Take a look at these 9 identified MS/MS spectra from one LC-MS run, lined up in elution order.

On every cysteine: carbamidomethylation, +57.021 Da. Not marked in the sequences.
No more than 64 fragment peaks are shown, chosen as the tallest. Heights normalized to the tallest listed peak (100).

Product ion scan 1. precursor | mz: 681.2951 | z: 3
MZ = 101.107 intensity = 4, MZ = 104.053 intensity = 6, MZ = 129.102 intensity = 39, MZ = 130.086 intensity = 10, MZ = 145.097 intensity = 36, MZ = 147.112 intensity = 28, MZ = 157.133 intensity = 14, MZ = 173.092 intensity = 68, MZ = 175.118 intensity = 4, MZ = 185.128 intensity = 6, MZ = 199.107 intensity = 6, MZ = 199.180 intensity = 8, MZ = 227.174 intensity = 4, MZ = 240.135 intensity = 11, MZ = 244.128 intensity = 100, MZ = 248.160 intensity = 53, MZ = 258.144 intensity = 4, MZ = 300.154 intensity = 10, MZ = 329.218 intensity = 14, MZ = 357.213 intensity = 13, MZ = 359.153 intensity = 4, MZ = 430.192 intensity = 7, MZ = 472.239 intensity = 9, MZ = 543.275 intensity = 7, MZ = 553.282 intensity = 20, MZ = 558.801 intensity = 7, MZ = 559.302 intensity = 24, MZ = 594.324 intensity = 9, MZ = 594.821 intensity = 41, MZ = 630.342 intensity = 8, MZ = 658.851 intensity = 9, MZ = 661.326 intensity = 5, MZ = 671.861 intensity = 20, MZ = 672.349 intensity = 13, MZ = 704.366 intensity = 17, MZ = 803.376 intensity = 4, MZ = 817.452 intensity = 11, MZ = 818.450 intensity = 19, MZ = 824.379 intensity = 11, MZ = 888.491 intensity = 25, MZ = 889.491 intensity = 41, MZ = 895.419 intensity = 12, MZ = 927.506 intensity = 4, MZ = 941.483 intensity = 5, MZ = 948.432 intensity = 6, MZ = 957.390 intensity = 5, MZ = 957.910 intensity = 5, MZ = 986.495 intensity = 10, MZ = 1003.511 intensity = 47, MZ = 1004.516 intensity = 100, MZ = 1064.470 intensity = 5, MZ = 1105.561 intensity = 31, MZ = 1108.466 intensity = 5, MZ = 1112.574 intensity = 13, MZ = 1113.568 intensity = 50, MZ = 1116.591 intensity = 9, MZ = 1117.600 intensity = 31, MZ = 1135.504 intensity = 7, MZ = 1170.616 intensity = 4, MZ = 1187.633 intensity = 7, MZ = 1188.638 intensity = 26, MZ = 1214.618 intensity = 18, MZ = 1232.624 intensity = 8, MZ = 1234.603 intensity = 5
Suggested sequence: KDESELTMCSDVDRNDK (very likely, 90%)
Share of listed intensity explained: 18%
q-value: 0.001
Measured neutral mass: 2040.863 Da
Peaks accounted for:
- a1+, 101.107
- imm M, 104.053
- y1-H2O+, 129.102
- y1-NH3+, 130.086
- y1+, 147.112
- b2+, 244.128
- y3-NH3+, 359.153
- b7+, 803.376
- y8+, 948.432
- y16++, 957.390
- y9+, 1108.466
Likely co-fragmented peptide: TAAIDAINRGETK/2 at m/z 680.36, with b2+ 173.092, y2+ 248.160, b4+ 357.213, b5+ 472.239, b6+ 543.275, y6+ 704.366, y7+ 817.452, y8+ 888.491, y9+ 1003.511, y10+ 1116.591, y11+ 1187.633

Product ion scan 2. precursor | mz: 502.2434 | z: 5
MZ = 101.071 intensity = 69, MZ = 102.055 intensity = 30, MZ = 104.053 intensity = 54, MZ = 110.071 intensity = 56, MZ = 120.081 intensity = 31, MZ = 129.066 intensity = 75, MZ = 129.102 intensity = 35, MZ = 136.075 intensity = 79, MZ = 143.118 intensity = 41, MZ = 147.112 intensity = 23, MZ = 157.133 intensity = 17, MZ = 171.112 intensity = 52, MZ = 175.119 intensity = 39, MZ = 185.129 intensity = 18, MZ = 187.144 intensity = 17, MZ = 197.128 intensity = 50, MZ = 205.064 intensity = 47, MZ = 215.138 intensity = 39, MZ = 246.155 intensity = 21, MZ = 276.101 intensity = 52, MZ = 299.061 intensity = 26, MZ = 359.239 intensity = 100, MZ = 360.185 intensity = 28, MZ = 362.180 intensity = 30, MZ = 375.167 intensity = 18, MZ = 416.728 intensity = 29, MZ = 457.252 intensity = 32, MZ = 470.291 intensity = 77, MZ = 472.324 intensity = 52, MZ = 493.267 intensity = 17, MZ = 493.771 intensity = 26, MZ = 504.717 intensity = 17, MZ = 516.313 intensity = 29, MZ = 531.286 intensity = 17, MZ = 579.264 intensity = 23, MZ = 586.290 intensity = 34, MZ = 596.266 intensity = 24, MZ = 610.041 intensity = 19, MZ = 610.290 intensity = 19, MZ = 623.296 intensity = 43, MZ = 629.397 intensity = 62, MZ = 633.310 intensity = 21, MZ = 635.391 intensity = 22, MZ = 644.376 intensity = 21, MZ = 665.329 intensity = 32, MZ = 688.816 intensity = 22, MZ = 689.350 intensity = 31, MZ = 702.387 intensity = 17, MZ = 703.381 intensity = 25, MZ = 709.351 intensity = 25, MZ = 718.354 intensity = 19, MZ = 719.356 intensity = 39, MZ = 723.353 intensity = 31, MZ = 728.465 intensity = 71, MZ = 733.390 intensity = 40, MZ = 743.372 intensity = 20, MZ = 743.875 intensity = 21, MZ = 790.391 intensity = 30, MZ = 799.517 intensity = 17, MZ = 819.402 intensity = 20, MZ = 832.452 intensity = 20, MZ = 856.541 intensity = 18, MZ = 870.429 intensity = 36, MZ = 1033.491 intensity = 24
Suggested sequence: AGADFAHGTGHGVGSYLSVHEGPQR (very likely, 90%)
Share of listed intensity explained: 26%
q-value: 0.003
Measured neutral mass: 2506.181 Da
Peaks accounted for:
- a2+, 101.071
- imm E, 102.055
- imm H, 110.071
- imm F, 120.081
- b2+, 129.066
- imm Y, 136.075
- y1+, 175.119
- y6++, 362.180
- y4+, 457.252
- y5+, 586.290
- y12++, 665.329
- y6+, 723.353
- y14++, 743.372
- y14++ M+1, 743.875

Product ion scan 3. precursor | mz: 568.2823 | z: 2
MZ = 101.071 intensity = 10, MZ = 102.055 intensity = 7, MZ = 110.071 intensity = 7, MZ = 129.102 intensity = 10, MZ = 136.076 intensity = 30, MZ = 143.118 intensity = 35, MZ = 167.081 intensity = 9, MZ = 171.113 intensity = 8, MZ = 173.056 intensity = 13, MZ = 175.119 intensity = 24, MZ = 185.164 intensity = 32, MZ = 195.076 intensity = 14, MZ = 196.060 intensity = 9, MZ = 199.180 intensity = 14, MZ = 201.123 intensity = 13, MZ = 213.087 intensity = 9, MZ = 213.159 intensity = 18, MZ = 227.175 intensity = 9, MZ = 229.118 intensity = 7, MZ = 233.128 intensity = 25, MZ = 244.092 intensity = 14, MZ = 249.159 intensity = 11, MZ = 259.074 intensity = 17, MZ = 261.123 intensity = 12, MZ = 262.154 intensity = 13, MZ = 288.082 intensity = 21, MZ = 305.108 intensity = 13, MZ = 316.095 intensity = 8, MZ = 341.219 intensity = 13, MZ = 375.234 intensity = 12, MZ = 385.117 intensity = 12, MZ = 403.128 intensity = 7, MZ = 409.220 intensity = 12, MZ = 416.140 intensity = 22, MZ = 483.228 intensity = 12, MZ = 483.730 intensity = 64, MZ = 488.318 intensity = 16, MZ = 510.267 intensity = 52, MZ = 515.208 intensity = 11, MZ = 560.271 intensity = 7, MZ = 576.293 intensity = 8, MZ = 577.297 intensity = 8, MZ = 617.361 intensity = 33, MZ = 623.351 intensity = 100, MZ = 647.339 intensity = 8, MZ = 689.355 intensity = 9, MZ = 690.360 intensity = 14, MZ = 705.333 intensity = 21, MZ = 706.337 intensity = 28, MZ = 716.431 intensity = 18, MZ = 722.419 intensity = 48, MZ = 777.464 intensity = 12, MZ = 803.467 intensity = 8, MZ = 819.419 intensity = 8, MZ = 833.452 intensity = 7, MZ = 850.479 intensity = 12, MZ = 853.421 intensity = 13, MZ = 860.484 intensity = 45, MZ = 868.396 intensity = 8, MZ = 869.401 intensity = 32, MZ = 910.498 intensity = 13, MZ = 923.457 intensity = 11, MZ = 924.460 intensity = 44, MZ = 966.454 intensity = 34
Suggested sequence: GIPYECGIAR (very likely, 90%)
Share of listed intensity explained: 13%
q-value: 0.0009
Measured neutral mass: 1134.550 Da
Peaks accounted for:
- imm E, 102.055
- imm Y, 136.076
- a2+, 143.118
- b2+, 171.113
- y1+, 175.119
- y8++, 483.228
- b5+, 560.271
- y5+, 576.293
- y6+, 705.333
- y7+, 868.396
Likely co-fragmented peptide: DGDQVITAYR/2 at m/z 569.28, with b2+ 173.056, b3+ 288.082, y3+ 409.220, b4+ 416.140, y4+ 510.267, b5+ 515.208, y5+ 623.351, y6+ 722.419, y7+ 850.479

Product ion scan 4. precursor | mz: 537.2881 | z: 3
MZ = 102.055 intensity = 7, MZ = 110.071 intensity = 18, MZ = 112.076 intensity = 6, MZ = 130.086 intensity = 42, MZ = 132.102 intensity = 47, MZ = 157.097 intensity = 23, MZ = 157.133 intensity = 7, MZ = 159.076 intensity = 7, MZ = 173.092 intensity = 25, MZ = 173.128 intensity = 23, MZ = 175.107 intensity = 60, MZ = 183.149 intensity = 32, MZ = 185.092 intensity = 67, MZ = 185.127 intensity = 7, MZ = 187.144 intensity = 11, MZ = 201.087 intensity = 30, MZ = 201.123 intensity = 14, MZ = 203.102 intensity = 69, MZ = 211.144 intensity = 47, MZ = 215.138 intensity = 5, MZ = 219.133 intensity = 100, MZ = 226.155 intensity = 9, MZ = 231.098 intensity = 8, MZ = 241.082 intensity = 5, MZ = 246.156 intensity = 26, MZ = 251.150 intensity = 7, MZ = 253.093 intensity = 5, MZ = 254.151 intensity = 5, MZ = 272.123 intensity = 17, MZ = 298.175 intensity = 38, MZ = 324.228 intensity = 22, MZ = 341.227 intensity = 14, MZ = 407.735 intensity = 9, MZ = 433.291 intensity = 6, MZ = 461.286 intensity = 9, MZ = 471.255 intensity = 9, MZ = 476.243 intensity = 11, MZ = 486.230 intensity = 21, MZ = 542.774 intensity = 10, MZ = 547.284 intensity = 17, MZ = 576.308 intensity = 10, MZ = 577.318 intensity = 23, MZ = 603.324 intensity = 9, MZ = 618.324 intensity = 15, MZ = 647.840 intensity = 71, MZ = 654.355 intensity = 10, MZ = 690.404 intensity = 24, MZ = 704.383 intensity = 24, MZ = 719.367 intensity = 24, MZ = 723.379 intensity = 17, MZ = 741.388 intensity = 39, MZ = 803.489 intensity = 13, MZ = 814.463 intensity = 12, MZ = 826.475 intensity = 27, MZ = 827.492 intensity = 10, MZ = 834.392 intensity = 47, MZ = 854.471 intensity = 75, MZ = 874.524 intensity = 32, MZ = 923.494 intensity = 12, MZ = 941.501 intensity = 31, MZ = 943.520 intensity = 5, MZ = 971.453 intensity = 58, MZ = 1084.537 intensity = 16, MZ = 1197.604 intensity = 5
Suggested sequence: TTLPLLHDTAATEAR (near certain, 99%)
Share of listed intensity explained: 42%
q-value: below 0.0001
Measured neutral mass: 1608.842 Da
Peaks accounted for:
- imm E, 102.055
- imm H, 110.071
- a2+, 175.107
- b2-H2O+, 185.092
- b2+, 203.102
- y2+, 246.156
- b3-H2O+, 298.175
- int(LPL), 324.228
- int(PLLH), 461.286
- y4+, 476.243
- y9++, 486.230
- y10++, 542.774
- y5+, 547.284
- y6+, 618.324
- y12++, 647.840
- y13++, 704.383
- y7+, 719.367
- y8+, 834.392
- y9+, 971.453
- y10+, 1084.537
Likely co-fragmented peptide: AIRPSESLSI/2 at m/z 536.80, with y1+ 132.102, b2+ 185.127, y2+ 219.133, b3+ 341.227, b6+ 654.355, b7+ 741.388, b8+ 854.471, b9+ 941.501

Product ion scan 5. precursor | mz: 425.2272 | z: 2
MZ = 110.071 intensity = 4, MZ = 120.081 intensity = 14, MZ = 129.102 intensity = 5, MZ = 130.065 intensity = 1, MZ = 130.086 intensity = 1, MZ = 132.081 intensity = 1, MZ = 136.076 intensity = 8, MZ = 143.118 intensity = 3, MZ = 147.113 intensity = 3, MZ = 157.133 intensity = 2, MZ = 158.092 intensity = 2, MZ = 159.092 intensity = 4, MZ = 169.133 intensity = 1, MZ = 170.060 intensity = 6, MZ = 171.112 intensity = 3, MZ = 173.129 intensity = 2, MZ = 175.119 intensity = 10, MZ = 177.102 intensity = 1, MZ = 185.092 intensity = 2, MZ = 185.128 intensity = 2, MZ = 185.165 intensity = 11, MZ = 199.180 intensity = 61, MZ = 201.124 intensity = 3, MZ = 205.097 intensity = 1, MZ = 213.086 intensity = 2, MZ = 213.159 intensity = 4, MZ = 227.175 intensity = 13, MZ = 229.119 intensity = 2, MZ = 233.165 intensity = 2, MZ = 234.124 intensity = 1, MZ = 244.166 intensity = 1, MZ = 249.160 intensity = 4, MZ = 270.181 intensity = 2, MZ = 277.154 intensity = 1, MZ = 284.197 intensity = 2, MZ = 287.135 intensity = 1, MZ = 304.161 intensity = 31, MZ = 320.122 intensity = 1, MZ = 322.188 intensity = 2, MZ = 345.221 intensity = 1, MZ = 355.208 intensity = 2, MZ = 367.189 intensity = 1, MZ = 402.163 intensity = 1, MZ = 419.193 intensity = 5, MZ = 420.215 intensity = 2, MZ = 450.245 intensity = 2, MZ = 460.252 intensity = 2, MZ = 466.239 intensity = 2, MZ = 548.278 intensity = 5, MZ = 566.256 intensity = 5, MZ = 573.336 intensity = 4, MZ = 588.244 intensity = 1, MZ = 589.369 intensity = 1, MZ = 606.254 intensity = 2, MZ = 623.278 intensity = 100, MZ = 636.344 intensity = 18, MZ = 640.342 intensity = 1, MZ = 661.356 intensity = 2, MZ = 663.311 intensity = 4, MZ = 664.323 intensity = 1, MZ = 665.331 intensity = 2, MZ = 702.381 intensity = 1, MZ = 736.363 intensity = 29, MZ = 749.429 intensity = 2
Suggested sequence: LLGFDER (near certain, 99%)
Share of listed intensity explained: 68%
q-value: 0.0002
Measured neutral mass: 848.440 Da
Peaks accounted for:
- imm F, 120.081
- int(LG-CO), 143.118
- y1-NH3+, 158.092
- int(LG), 171.112
- y1+, 175.119
- int(GF-CO), 177.102
- a2+, 199.180
- int(GF), 205.097
- b2+, 227.175
- b3+, 284.197
- y2-NH3+, 287.135
- y2+, 304.161
- int(GFD), 320.122
- y3-NH3+, 402.163
- y3+, 419.193
- y4+, 566.256
- y5-NH3+, 606.254
- y5+, 623.278
- y6+, 736.363

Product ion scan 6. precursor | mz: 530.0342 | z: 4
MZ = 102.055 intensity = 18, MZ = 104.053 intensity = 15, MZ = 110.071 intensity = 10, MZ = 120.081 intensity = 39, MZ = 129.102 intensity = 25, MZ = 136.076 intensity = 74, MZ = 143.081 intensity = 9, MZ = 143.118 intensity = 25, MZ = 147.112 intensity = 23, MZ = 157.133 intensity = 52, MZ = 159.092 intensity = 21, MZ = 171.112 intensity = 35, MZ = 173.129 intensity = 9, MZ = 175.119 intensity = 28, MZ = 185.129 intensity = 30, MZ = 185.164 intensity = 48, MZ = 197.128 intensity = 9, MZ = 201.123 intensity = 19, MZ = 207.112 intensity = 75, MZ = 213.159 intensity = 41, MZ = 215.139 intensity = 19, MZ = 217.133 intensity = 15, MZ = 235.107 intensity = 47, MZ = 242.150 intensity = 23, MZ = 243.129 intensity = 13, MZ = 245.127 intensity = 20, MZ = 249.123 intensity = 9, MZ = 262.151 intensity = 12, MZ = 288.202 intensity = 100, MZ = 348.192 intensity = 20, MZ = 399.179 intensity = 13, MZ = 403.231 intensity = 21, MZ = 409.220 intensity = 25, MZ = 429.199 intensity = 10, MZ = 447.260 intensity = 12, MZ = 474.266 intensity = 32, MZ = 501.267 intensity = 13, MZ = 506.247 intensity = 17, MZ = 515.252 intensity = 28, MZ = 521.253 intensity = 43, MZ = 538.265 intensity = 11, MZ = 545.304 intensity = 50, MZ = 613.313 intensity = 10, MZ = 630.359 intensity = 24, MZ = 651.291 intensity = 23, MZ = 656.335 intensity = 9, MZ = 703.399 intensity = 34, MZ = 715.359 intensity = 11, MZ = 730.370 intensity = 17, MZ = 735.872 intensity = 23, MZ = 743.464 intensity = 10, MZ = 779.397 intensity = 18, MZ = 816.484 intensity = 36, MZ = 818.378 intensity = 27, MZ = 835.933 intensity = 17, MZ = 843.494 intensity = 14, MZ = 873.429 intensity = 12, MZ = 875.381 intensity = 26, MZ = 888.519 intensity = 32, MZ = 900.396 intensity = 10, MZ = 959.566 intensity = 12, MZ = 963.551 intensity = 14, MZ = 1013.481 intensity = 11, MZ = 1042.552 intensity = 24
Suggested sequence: AYIVLSPGHHPSEALAADIR (near certain, 99%)
Share of listed intensity explained: 38%
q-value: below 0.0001
Measured neutral mass: 2116.108 Da
Peaks accounted for:
- imm E, 102.055
- imm H, 110.071
- imm Y, 136.076
- y1+, 175.119
- a2+, 207.112
- b2+, 235.107
- y2+, 288.202
- b3+, 348.192
- y3+, 403.231
- int(PGHH), 429.199
- b4+, 447.260
- y4+, 474.266
- y5+, 545.304
- b14++, 730.370
- y14++, 735.872
- y15++, 779.397
- y16++, 835.933
- y10+, 1042.552

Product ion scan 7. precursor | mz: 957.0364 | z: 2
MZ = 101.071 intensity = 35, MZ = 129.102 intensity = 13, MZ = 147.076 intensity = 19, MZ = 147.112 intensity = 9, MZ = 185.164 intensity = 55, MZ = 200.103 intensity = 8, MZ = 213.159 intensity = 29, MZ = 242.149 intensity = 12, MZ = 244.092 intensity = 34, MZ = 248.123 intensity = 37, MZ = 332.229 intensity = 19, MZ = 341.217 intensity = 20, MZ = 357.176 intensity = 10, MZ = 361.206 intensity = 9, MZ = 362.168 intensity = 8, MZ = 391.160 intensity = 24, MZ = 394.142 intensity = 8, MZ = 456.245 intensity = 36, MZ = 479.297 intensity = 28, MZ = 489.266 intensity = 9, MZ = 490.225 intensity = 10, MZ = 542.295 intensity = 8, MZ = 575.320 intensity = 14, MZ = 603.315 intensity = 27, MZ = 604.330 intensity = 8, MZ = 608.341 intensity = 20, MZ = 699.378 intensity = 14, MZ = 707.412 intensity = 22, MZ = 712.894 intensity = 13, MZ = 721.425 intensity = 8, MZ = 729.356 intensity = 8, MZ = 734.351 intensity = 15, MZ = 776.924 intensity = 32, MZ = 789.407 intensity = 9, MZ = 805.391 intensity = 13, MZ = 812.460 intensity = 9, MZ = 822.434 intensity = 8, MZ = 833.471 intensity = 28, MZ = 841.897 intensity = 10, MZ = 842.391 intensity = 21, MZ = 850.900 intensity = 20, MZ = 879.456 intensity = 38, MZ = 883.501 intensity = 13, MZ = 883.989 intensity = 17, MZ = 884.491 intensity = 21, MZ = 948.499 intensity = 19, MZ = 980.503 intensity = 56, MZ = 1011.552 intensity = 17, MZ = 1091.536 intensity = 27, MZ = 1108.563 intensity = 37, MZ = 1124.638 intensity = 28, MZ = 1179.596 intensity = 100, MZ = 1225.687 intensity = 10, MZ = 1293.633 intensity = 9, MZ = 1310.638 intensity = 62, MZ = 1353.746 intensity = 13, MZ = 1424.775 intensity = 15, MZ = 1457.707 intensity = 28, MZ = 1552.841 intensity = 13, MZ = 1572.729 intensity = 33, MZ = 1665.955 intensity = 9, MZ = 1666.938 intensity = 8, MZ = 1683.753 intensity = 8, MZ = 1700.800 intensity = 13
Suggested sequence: KRLDADLAQITQAQITQ (very likely, 90%)
Share of listed intensity explained: 28%
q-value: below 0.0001
Measured neutral mass: 1912.058 Da
Peaks accounted for:
- imm Q, 101.071
- y1+, 147.076
- y2+, 248.123
- y3+, 361.206
- y4+, 489.266
- y5-H2O+, 542.295
- b6+, 699.378
- b13++, 712.894
- b14++, 776.924
- y7+, 789.407
- b7+, 812.460
- b15++, 833.471
- b8+, 883.501
- b16++, 883.989
- b16++ M+1, 884.491
- b9+, 1011.552
- b10+, 1124.638
- b11+, 1225.687
- b12+, 1353.746
- b13+, 1424.775
- b14+, 1552.841
Likely co-fragmented peptide: VIQDFMAQTGDVEFGKK/2 at m/z 956.98, with y1+ 147.112, b2+ 213.159, y3+ 332.229, b3+ 341.217, b4+ 456.245, y4+ 479.297, b5+ 603.315, y5+ 608.341, b6+ 734.351, b7+ 805.391, y7+ 822.434, y8+ 879.456, y9+ 980.503, y10+ 1108.563, y11+ 1179.596, y12+ 1310.638, y13+ 1457.707, y14+ 1572.729, y15+ 1700.800

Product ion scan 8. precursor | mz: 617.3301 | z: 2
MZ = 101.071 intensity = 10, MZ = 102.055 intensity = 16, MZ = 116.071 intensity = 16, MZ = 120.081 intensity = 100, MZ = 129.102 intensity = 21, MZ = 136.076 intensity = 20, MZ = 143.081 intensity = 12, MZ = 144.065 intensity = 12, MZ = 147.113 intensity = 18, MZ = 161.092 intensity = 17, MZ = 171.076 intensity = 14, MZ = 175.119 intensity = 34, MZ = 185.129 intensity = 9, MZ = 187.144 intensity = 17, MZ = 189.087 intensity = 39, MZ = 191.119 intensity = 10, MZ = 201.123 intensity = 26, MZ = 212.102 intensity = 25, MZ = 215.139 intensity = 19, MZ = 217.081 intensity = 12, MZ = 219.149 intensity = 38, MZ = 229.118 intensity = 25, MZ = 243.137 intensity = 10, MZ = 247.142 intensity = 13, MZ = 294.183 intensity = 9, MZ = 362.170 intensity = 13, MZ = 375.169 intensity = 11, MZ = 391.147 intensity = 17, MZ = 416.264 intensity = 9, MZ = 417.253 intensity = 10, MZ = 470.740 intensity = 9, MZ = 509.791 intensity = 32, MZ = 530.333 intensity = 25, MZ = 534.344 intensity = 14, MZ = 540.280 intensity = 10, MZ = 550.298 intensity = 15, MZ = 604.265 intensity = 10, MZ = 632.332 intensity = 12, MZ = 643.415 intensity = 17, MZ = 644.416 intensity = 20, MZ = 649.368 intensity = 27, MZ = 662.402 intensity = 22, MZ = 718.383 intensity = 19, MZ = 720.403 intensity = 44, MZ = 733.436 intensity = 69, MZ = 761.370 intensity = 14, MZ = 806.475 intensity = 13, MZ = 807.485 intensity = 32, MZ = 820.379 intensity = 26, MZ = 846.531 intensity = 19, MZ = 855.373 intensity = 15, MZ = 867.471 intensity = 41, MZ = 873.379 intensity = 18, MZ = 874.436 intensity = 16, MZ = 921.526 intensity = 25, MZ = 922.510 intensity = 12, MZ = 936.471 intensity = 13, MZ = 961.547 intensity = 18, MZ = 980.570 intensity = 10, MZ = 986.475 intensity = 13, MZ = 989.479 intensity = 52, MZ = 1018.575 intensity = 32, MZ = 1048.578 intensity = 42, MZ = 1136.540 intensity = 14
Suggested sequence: DTPNYILLER (very likely, 90%)
Share of listed intensity explained: 14%
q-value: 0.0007
Measured neutral mass: 1232.646 Da
Peaks accounted for:
- imm E, 102.055
- imm Y, 136.076
- y1+, 175.119
- a2+, 189.087
- b2+, 217.081
- y3+, 417.253
- y4+, 530.333
- y5+, 643.415
- y6+, 806.475

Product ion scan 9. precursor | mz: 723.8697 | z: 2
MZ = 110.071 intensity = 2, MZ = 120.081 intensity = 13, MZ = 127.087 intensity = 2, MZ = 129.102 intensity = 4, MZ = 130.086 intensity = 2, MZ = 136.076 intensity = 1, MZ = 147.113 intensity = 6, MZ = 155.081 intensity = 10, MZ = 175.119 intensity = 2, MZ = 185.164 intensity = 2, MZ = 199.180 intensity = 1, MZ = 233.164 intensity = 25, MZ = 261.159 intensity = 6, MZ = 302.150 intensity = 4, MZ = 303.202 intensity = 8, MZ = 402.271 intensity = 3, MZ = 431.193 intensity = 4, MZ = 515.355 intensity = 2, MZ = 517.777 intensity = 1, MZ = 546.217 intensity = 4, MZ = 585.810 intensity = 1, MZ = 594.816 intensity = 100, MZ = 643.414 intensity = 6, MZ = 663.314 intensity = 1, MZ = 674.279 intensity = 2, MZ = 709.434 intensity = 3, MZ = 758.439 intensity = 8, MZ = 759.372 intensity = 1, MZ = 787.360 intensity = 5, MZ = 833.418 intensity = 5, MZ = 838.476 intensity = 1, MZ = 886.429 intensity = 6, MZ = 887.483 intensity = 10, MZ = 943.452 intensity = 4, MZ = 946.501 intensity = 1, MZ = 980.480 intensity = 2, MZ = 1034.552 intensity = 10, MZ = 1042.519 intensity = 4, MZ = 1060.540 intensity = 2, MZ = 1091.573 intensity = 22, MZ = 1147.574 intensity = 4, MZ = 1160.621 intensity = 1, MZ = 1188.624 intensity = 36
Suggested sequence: DAISNLGLMEEVR (very likely, 90%)
Share of listed intensity explained: 5%
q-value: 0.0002
Measured neutral mass: 1445.725 Da
Peaks accounted for:
- y1+, 175.119
- y5+, 663.314
- y6-NH3+, 759.372
- y7+, 833.418
- y8+, 946.501
- y9+, 1060.540
- y10+, 1147.574

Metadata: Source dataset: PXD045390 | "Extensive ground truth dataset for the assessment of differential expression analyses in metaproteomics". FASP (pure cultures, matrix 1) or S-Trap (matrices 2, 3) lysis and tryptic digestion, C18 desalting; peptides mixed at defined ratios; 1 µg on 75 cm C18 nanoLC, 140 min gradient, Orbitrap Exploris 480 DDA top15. Enzymatic digestion was performed using trypsin. Precursors were fragmented using HCD; instrument: Orbitrap Exploris 480.